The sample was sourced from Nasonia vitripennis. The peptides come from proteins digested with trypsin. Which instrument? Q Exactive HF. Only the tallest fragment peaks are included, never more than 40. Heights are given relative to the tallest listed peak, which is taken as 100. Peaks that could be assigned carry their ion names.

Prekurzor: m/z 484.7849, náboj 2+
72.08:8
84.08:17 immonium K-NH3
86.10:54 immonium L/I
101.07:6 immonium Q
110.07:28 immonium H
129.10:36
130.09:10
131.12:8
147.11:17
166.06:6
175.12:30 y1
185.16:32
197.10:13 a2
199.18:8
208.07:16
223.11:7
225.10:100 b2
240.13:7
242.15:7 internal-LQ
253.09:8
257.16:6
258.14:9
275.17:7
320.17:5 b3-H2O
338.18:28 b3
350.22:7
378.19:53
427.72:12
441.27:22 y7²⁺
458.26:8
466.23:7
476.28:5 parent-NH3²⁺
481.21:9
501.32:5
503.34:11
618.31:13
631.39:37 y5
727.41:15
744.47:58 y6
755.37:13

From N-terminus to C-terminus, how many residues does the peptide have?
It contains 8 residues.

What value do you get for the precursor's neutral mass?
967.555 Da, found by subtracting 1.00728 from the m/z and multiplying the difference by 2.

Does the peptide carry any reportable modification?
No, there is none to report.

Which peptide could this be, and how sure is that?
SHLQSLKR
Confidence in the match: fairly high, 95%